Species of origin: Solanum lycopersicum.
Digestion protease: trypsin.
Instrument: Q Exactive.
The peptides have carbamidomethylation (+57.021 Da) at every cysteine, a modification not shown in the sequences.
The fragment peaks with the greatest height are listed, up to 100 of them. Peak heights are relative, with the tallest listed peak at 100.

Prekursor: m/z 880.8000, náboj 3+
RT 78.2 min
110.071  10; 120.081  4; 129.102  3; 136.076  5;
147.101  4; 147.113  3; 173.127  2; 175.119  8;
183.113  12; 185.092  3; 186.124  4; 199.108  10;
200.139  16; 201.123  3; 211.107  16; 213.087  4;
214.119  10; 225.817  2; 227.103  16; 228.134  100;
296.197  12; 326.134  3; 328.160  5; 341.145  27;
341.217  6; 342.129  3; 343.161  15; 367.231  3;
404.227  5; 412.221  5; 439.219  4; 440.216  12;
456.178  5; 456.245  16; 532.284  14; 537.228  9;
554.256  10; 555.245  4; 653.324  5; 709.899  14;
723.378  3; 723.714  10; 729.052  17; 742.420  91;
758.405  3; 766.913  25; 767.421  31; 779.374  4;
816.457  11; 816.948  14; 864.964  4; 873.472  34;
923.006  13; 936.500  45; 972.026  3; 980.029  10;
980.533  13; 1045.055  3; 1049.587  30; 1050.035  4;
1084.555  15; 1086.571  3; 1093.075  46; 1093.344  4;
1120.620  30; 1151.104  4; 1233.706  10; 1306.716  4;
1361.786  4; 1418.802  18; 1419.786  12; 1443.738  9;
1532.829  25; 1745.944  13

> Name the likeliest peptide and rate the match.
LNLDPENVNVNGGALALGHPLGATGAR [0.99]

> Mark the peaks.
175.12 (y1); 404.23 (y4); 532.28 (y6); 742.42 (y8); 936.50 (y10); 1049.59 (y11); 1120.62 (y12); 1233.71 (y13); 1418.80 (y16); 709.90 (y16^2); 1532.83 (y17); 766.91 (y17^2); 816.46 (y18^2); 1745.94 (y19); 873.47 (y19^2); 923.01 (y20^2); 980.03 (y21^2); 1093.08 (y23^2); 228.13 (b2); 341.22 (b3); 456.25 (b4); 758.41 (y17-NH3^2); 864.96 (y19-NH3^2); 1084.56 (y23-NH3^2); 211.11 (b2-NH3); 439.22 (b4-NH3); 200.14 (a2); 185.09 (DP-CO internal); 186.12 (NV-CO internal); 199.11 (PE-CO internal); 213.09 (DP internal); 214.12 (NV internal); 227.10 (PE internal); 328.16 (NVN internal); 341.15 (PEN internal); 342.13 (DPE internal); 343.16 (NLD internal); 440.22 (NLDP internal); 554.26 (PENVN internal); 653.32 (PENVNV internal); 110.07 (imm(H)); 767.42 (y17^2 iso1); 980.53 (y21^2 iso1)

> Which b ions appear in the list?
b2, b3 and b4.

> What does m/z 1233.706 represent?
The ion observed at m/z 1233.706 is y13. It represents the last 13 residues (LALGHPLGATGAR), charge 1+.